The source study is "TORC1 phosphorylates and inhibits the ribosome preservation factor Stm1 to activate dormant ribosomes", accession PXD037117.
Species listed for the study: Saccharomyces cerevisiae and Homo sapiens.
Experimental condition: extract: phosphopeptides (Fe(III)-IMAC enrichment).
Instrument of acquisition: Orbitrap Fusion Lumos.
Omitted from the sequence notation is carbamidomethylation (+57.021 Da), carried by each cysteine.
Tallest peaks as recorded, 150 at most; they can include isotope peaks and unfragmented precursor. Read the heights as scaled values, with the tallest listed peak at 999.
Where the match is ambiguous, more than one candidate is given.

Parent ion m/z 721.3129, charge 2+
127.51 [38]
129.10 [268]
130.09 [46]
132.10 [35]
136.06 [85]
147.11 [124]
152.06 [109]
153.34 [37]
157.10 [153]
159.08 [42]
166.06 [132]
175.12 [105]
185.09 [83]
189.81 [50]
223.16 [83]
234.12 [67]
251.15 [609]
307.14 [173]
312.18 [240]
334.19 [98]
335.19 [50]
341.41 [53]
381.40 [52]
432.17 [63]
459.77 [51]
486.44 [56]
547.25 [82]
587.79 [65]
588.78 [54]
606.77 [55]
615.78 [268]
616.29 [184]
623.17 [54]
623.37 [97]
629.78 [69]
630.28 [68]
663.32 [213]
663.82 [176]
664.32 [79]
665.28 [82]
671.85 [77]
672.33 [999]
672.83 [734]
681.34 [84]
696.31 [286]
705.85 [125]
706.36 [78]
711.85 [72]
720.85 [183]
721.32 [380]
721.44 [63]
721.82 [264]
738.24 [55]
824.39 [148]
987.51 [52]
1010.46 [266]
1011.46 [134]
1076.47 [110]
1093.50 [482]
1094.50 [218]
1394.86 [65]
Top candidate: IHT(ph)GEKPYECK (99%)
Modifications: phosphorylation on T3 | Bonds covered: 6 of 10 | Stretches of unproven order: I1-H2, G4-E5, P7-E9
Peak identities: 129.10 y_1-H2O, 130.09 y_1-NH3, 147.11 y_1, 223.16 a_2, 251.15 b_2, 307.14 y_2, 334.19 b_3-H3PO4, 335.19 b_3-H3PO4 iso1, 432.17 b_3, 547.25 y_9-H3PO4 2+, 615.78 y_10-H3PO4 2+, 616.29 y_10-H3PO4 2+ iso1, 672.33 prec-H3PO4 2+, 672.83 prec-H3PO4 2+ iso1, 696.31 y_5, 721.32 prec 2+, 721.82 prec 2+ iso1, 824.39 y_6, 1010.46 y_8, 1011.46 y_8 iso1, 1093.50 y_9-H3PO4, 1094.50 y_9-H3PO4 iso1